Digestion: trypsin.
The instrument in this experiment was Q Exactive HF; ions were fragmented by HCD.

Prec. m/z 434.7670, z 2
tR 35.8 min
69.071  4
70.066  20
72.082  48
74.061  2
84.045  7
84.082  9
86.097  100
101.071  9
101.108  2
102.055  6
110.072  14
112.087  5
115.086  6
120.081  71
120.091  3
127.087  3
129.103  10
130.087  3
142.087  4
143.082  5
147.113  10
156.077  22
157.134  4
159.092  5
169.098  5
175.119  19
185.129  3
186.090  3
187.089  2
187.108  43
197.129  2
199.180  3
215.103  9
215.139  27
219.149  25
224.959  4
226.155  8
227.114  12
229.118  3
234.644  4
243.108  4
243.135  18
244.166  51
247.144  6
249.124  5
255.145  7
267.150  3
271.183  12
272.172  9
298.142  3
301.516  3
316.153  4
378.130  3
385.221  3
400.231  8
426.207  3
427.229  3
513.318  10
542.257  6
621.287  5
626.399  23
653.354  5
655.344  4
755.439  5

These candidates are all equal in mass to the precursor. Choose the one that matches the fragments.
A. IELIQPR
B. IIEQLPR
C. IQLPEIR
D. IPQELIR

The answer is A.

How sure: 99%
Fragment matches: 175.119 = y1 +R, 272.172 = y2 +P, 400.231 = y3 +Q, 513.318 = y4 +I, 626.399 = y5 +L, 755.439 = y6 +E, 243.135 = b2 +IE, 255.145 = y2-NH3, 215.139 = a2, 70.066 = imm. P, 84.045 = imm. E-H2O, 86.097 = imm. L/I, 101.071 = imm. Q, 102.055 = imm. E, 112.087 = imm. R-NH3